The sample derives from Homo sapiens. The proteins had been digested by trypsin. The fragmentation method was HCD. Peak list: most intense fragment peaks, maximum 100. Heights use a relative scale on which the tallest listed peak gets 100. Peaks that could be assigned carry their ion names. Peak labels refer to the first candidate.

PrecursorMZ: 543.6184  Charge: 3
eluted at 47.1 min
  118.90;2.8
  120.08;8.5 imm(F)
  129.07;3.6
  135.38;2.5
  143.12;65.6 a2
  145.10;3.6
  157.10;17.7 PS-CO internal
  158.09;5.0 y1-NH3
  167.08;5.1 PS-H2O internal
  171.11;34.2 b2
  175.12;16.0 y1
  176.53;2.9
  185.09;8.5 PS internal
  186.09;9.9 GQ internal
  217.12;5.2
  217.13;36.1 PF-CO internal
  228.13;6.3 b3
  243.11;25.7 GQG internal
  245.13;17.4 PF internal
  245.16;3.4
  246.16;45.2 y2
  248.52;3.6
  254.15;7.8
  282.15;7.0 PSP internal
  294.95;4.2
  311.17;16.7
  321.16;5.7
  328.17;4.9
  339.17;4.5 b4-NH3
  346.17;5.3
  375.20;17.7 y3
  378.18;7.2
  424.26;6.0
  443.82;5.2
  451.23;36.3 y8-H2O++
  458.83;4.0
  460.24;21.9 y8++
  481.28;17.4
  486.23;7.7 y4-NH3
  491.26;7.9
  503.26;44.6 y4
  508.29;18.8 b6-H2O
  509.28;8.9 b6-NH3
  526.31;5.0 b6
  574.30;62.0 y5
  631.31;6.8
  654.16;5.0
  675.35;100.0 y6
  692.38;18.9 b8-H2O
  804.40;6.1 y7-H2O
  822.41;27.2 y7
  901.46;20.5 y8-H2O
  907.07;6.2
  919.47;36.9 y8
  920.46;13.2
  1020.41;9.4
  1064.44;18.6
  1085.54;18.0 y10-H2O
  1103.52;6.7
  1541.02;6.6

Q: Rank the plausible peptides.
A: {"GLGQGLPSPFTAQEAR": "secure, 99%"}

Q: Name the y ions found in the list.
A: y1, y2, y3, y4, y5, y6, y7 and y8.

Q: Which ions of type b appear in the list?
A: b2, b3 and b6.

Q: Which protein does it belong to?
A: Solute carrier family 23 member 3 (SLC23A3, Q6PIS1), residues 519 to 534.

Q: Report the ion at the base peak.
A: m/z 675.35 is due to y6, that is, the last 6 residues (TAQEAR), charge 1+.